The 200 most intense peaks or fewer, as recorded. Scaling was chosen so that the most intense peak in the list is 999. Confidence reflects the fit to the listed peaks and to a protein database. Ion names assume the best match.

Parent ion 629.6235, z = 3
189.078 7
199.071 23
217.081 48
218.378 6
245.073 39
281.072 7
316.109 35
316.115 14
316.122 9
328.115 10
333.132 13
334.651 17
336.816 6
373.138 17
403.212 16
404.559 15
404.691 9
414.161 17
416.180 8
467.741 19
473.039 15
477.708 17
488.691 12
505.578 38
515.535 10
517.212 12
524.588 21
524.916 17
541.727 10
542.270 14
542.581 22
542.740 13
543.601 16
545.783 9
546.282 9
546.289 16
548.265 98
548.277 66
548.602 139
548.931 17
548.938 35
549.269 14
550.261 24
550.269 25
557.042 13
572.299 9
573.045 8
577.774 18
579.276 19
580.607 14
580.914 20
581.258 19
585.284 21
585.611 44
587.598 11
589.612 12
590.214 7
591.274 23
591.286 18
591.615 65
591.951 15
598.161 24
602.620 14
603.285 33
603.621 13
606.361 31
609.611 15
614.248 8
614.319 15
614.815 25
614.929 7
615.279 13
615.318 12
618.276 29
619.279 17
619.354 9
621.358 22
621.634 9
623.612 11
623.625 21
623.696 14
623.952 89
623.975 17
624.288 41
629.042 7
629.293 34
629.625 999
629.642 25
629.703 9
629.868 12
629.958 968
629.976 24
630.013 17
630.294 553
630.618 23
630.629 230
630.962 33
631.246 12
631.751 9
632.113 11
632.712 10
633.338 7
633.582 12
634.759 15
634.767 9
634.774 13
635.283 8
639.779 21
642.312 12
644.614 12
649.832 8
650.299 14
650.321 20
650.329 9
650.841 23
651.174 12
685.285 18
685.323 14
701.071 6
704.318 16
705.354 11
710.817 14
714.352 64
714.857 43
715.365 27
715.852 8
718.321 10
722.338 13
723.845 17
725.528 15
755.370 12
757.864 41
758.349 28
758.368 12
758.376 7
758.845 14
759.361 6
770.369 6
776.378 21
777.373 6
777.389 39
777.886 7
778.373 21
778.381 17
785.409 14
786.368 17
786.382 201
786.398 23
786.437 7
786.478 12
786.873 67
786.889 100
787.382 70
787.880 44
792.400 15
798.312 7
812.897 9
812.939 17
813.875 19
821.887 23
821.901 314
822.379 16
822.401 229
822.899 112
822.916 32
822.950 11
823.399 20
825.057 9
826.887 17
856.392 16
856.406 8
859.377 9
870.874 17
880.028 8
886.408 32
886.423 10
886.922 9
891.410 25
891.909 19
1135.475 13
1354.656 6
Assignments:
precursor(3+) 629.625
y15(2+) 821.901
y15(2+) 13C 822.401
y14(2+) 786.382
y15(3+) 13C 548.602
y15(2+) 13C2 822.899
y15(3+) 548.265
precursor-NH3(3+) 623.952
y12(2+) 714.352
a2 217.081
y12(2+) 13C 714.857
y13(2+) 757.864
precursor-NH3(3+) 13C 624.288
y14-H2O(2+) 777.389
b2 245.073
y15(3+) 13C2 548.938
y16(2+) 886.408
y12(2+) 13C2 715.365
y14(3+) 524.588
precursor-H2O(3+) 623.625
y15(2+) 13C3 823.399
y8(2+) 467.741
b13(2+) 685.285
y16(3+) 591.286
b4 373.138
y15(3+) 13C2 548.931
b16(2+) 870.874
y7(2+) 403.212
y10(2+) 614.319
b12(2+) 634.759
b3 316.115
y15(3+) 13C3 549.269
y13(2+) 13C 758.368
y12-H2O(2+) 705.354
b10(2+) 541.727
y9(2+) 13C 546.282
y9(2+) 545.783
y11(2+) 13C 650.329
y5 619.354
y15-H2O(2+) 812.897
y11(2+) 649.832
y14-H2O(2+) 13C 777.886
First choice: DEAGSEAHREGETRNTK, 99%
Molecular formula: C73H119N27O32
Share of listed intensity explained: 41%
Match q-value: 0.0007
Species: Mus musculus
Order taken from the database: G11-E12, R14-T16

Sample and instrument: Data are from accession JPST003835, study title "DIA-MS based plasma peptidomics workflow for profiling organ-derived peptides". Species sampled: Mus musculus. Endogenous peptide extraction from mouse plasma (6 µL equivalent) and organs (400 µg equivalent); timsTOF HT LC-MS with DDA and DIA acquisition; some liver DDA runs compare precursor charge ranges 1-5 and 2-5. The sample: material: plasma; extract: endogenous peptide extract. Digestion: none; peptides measured without protease treatment. Mass spectrometer used: timsTOF HT.